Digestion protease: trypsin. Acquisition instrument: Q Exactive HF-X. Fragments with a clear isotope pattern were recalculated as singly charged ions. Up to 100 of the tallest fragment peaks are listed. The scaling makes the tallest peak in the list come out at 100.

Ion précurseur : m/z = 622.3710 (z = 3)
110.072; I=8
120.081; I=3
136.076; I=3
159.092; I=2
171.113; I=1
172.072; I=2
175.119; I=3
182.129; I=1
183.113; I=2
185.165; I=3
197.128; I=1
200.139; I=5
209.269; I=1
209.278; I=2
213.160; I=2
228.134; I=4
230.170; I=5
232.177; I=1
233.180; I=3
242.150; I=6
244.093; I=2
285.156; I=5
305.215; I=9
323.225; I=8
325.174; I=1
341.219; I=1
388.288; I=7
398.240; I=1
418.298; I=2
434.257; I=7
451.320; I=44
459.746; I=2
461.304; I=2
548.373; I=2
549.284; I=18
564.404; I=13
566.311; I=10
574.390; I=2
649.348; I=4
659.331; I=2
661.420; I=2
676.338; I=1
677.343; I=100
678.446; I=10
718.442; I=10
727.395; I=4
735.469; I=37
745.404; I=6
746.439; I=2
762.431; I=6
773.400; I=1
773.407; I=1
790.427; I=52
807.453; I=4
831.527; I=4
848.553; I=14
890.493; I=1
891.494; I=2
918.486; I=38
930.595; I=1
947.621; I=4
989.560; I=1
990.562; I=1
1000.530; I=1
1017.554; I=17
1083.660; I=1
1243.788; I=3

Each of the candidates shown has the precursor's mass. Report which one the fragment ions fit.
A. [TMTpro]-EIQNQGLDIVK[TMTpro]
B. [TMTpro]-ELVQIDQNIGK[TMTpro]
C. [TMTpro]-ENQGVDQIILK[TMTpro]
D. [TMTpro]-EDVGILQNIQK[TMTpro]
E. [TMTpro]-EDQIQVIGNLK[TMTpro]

[TMTpro]-EDQIQVIGNLK[TMTpro], labeled E. Per candidate, the matched b and y ions number 2 for A, 3 for B, 3 for C, 3 for D and 12 for E.

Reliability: near certain, 99%
Assigned peaks:
internal IG	171.113
internal GN	172.072
internal VI-CO	185.165
internal QV-CO	200.139
internal VI	213.160
internal QV	228.134
internal QI	242.150
internal DQ	244.093
internal IGN	285.156
tag ion	305.215
internal IQV	341.219
internal QVIG	398.240
b1	434.257
y1	451.320
b2	549.284
y2	564.404
a3	649.348
b3-H2O	659.331
y3-NH3	661.420
b3	677.343
y3	678.446
y4-NH3	718.442
y4	735.469
a4	762.431
b4-NH3	773.400
b4	790.427
y5-NH3	831.527
y5	848.553
a5	890.493
b5	918.486
y6-NH3	930.595
y6	947.621
a6	989.560
a6 13C	990.562
b6-NH3	1000.530
b6	1017.554